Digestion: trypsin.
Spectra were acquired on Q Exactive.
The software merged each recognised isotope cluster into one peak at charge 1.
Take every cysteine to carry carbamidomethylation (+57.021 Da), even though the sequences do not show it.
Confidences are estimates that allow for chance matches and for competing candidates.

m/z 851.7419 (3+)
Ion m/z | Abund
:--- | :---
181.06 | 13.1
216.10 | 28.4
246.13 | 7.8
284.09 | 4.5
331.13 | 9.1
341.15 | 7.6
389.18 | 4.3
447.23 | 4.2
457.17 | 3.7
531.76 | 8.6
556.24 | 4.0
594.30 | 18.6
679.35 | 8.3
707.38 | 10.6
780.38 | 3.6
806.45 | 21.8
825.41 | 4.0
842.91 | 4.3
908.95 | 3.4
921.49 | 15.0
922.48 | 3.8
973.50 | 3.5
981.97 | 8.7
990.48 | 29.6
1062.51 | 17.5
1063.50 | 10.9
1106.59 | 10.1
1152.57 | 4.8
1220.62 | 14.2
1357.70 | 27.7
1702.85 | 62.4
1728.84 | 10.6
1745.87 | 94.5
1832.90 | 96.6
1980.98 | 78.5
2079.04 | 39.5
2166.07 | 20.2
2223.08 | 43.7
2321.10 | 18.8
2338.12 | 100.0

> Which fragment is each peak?
ion	m/z
y4+	447.23
y5+	594.30
y6+	707.38
y7+	806.45
y10+	1106.59
y11+	1220.62
y12+	1357.70
y12++	679.35
y15+	1745.87
y16+	1832.90
y17++	990.48
y18+	2079.04
y19+	2166.07
y20+	2223.08
y21+	2338.12
b2+	216.10
b3+	331.13
y15-NH3+	1728.84
y17-NH3++	981.97
y21-NH3+	2321.10
b5-H2O+	457.17
b6-H2O+	556.24
int. PYQ	389.18

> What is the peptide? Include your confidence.
SQDGSVFSPYQHNGKDVIFTGNR, very strong, 99%

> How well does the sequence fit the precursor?
The calculated m/z is 851.7421, so the error is -0.2 ppm.

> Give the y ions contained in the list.
y4, y5, y6, y7, y10, y11, y12, y15, y16, y17, y18, y19, y20 and y21.

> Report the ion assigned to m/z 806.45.
That's y7+ at m/z 806.45, in other words the last 7 residues (VIFTGNR), charge 1+.